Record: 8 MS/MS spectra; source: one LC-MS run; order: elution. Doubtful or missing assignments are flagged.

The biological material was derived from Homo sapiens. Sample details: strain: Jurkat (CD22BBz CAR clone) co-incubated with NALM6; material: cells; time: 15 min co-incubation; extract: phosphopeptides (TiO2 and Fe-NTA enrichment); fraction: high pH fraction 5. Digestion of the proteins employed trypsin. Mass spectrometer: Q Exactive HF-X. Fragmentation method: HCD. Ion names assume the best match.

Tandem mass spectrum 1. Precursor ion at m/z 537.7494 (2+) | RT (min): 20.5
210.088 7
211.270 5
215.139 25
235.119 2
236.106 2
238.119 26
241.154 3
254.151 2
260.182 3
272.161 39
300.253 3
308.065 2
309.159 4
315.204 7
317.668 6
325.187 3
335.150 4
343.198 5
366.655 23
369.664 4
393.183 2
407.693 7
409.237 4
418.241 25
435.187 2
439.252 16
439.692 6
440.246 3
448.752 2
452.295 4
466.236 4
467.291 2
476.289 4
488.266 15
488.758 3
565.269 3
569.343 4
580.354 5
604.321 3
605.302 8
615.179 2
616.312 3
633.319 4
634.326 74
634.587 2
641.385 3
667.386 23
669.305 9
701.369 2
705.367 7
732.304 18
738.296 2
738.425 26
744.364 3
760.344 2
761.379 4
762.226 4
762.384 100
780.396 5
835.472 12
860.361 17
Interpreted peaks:
b2	215.139
b3-18	254.151
b3	272.161
a4	315.204
y6-98^2+	317.668
b4-18	325.187
b4	343.198
y6^2+	366.655
b5	440.246
y4-98	466.236
p-98^2+	488.758
y6-98	634.326
y7-98	705.367
y6	732.304
y8-98	762.384
y8	860.361
Sequence: TLGAPAS[Phospho]SER[Label:13C(6)]
P(correct): 0.50
Other candidates: TLGAPASS[Phospho]ER[Label:13C(6)] (confidence 0.50)
These differ only in where the modification sits.

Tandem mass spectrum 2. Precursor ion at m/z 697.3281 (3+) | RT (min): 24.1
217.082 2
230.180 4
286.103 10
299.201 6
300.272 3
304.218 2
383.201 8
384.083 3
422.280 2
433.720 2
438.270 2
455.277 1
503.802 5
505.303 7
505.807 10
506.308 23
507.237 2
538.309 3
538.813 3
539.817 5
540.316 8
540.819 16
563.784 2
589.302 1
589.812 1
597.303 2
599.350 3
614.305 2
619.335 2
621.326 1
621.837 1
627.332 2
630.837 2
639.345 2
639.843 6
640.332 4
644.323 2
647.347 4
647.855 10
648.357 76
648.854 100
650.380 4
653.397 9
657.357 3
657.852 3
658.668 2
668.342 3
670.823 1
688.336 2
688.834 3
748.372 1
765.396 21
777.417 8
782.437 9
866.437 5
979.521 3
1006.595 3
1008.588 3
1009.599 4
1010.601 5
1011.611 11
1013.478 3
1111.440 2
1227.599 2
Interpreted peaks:
y7^2+	383.201
y8^2+	433.720
b10-98^2+	507.237
b11-98^2+	563.784
y5	597.303
b12-98^2+	614.305
y6	668.342
y7-17	748.372
y7	765.396
y8	866.437
y9	979.521
b10-98	1013.478
b10	1111.440
b12-98	1227.599
Sequence: S[Phospho]PPR[Label:13C(6)]EGSQGELTPANSQSR[Label:13C(6)]
P(correct): 0.75
Other candidates: SPPR[Label:13C(6)]EGS[Phospho]QGELTPANSQSR[Label:13C(6)] (confidence 0.15)
These differ only in where the modification sits.

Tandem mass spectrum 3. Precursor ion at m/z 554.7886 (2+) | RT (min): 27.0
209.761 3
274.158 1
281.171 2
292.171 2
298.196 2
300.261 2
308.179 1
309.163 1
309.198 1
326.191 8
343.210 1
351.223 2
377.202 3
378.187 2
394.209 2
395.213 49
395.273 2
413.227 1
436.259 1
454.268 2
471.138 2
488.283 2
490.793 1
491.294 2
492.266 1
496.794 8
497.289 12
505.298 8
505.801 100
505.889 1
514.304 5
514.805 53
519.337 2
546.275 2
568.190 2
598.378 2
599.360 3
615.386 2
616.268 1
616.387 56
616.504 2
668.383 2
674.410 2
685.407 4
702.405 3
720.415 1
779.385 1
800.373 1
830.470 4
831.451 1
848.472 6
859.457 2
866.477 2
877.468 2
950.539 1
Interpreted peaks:
y2-17	292.171
a2	298.196
b2-18	308.179
b2-17	309.163
y2	309.198
b2	326.191
y6-98^2+	343.210
b3-98	395.213
b4-98	492.266
p-98^2+	505.801
y4	519.337
p-17^2+	546.275
y5-17	599.360
y5	616.387
y6-98	685.407
b6-98	702.405
b6	800.373
b7-98	830.470
y7-98	848.472
Sequence: R[Label:13C(6)]YS[Phospho]PPIQR[Label:13C(6)]
P(correct): 0.99
Formula: C33[13C]12H74N15O15P
Calculated mass: 1107.5629 Da
Cleavages seen: 4 of 7

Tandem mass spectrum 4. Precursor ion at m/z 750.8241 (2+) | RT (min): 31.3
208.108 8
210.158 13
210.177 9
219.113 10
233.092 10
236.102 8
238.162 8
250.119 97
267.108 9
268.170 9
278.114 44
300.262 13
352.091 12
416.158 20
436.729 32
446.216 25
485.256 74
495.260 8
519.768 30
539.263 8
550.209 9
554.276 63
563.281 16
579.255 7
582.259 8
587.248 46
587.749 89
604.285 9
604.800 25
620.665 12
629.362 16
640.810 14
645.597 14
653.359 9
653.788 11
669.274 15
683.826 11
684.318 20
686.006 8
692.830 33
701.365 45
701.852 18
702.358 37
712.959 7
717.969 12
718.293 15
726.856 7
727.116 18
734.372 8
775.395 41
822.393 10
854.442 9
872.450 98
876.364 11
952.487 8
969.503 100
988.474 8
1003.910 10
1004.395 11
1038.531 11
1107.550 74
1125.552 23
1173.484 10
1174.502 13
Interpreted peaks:
a2	250.119
y2	268.170
b2	278.114
internal SS[Phospho]P	352.091
y7^2+	436.729
y8^2+	485.256
y9-98^2+	519.768
y10-98^2+	563.281
y6	775.395
y7-18	854.442
y7	872.450
y8-17	952.487
y8	969.503
y9-98	1038.531
y10-98	1125.552
Sequence: NYSS[Phospho]PPPC[Carbamidomethyl]HLSR[Label:13C(6)]
P(correct): 0.75

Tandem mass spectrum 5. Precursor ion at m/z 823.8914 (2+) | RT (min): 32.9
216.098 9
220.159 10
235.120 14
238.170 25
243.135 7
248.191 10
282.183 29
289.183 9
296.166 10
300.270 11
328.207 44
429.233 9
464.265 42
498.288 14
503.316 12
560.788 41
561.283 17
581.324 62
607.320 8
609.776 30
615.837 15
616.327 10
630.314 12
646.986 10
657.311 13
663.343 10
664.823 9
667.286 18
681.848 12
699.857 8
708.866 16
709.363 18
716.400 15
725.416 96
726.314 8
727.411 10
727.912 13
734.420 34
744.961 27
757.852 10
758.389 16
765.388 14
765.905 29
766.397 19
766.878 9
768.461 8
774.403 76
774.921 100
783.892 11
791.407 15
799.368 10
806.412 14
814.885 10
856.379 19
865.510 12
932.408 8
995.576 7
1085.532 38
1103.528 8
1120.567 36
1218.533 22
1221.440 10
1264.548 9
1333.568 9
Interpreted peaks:
y2-18	220.159
y2	238.170
b3-18	282.183
b4	429.233
y4	464.265
y11-98^2+	560.788
y11^2+	609.776
b6	663.343
y13-98^2+	681.848
y8-98	758.389
b7	791.407
y7	799.368
p-18^2+	814.885
y8	856.379
b11-98	1085.532
y11-98	1120.567
y11	1218.533
Sequence: VSLEPHQGPGT[Phospho]PESK[Label:2H(4)]
P(correct): 0.99
Formula: C67H104[2H]4N19O27P
Calculated mass: 1645.7651 Da
Cleavages seen: 6 of 14

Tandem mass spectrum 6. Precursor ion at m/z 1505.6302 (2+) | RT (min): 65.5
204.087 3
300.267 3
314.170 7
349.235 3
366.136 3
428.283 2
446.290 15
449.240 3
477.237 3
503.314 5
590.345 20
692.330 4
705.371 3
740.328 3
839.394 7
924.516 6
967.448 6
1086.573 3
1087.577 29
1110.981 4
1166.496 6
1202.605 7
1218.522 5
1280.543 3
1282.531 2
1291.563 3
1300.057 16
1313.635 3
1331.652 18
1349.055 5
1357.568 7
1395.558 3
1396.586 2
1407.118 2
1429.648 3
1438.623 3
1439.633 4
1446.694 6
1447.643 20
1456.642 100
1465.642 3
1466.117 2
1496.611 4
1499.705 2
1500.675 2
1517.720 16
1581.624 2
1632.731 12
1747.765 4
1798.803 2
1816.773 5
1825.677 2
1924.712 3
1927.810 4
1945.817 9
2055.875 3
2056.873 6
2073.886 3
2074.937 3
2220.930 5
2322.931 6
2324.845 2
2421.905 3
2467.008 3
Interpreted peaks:
b3	314.170
y3	349.235
y4-18	428.283
y4	446.290
a4	449.240
b4	477.237
y5	503.314
y6	590.345
b6	692.330
y7	705.371
b7	839.394
y9	924.516
b8	967.448
y10	1087.577
y20-98^2+	1110.981
y11	1202.605
y22-98^2+	1218.522
b11-98	1280.543
b23-98^2+	1282.531
y23-98^2+	1300.057
y12-18	1313.635
y12	1331.652
y23^2+	1349.055
y24-98^2+	1357.568
b12-98	1395.558
y25-98^2+	1407.118
y13-17	1429.648
y13	1446.694
p-98^2+	1456.642
p-18^2+	1496.611
y14-18	1499.705
y14-17	1500.675
y14	1517.720
b14-98	1581.624
y15	1632.731
y16	1747.765
y17-98	1816.773
b16-98	1825.677
y18-98	1945.817
y19-98	2073.886
y20-98	2220.930
b20-98	2322.931
b22-98	2467.008
Sequence: VVDYSQFQES[Phospho]DDADEDYGR[Label:13C(6)]DSGPPTK[Label:2H(4)]
P(correct): 0.99
Formula: C117[13C]6H175[2H]4N32O54P
Calculated mass: 3009.2434 Da
Cleavages seen: 18 of 25

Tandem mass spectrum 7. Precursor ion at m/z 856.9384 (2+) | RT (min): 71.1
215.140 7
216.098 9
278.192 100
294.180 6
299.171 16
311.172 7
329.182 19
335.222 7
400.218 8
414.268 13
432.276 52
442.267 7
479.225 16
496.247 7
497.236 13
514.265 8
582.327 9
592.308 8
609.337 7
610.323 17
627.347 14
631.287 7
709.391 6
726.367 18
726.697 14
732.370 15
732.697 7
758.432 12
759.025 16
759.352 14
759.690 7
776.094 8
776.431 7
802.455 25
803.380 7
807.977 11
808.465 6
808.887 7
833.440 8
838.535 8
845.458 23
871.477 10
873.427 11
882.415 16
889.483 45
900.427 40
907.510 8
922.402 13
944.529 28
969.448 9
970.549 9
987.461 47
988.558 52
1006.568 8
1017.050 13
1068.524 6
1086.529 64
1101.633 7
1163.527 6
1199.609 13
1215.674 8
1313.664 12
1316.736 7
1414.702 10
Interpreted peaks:
internal LT	215.140
internal TN	216.098
y2	278.192
b3	299.171
internal LTN-18	311.172
internal LTN	329.182
b4	400.218
internal LTNI	442.267
b5-18	496.247
b5-17	497.236
b5	514.265
b6-18	609.337
b6-17	610.323
b6	627.347
y5	631.287
b7-17	709.391
y8-98	802.455
y7	803.380
y8-18	882.415
y9-98	889.483
y8	900.427
y9-18	969.448
y9	987.461
y10-98	988.558
y10-18	1068.524
y10	1086.529
y11-98	1101.633
y11	1199.609
y12-98	1215.674
y12	1313.664
y13-98	1316.736
y13	1414.702
Sequence: GQLTNIVSPTAATT[Phospho]PR[Label:13C(6)]
P(correct): 0.90
Other candidates: GQLTNIVSPTAAT[Phospho]TPR[Label:13C(6)] (confidence 0.05)
These differ only in where the modification sits.
Formula: C63[13C]6H120N21O27P
Calculated mass: 1711.8601 Da
Cleavages seen: 9 of 15

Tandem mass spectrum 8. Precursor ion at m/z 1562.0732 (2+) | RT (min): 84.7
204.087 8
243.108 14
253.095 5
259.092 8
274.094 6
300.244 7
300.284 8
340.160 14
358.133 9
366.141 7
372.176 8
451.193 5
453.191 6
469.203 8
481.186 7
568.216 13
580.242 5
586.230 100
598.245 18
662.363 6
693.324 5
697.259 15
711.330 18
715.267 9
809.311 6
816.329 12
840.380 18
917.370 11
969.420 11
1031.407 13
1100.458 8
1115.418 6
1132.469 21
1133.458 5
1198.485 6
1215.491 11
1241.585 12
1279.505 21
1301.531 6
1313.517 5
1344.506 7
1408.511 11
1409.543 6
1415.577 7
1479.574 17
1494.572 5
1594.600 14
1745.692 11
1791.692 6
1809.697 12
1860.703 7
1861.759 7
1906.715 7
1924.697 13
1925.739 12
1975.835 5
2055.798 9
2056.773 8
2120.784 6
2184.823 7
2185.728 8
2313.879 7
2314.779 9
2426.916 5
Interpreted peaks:
y2	243.108
internal DH	253.095
internal EE	259.092
b4-98	340.160
y3	358.133
internal EEL	372.176
b5-98	469.203
internal PMDH	481.186
y5-18	568.216
y5	586.230
b6-98	598.245
y6-18	697.259
b7-98	711.330
y6	715.267
b7	809.311
y7	816.329
b8-98	840.380
y8	917.370
b9-98	969.420
y9	1031.407
b10-98	1100.458
y10-17	1115.418
y10	1132.469
b11-98	1215.491
y11	1279.505
y12	1408.511
y13-64	1415.577
y13	1479.574
y14	1594.600
b16-98	1745.692
y16-18	1791.692
y16	1809.697
y17-18	1906.715
y17	1924.697
y18	2055.798
y19	2184.823
y20	2313.879
y21	2426.916
Sequence: GNS[Phospho]VEELEEMDSQDAEM[Oxidation]TNTTEPMDHS with an M+1 precursor
P(correct): 0.99
Formula: C118H185N32O59PS3
Calculated mass: 3121.1359 Da
Cleavages seen: 18 of 26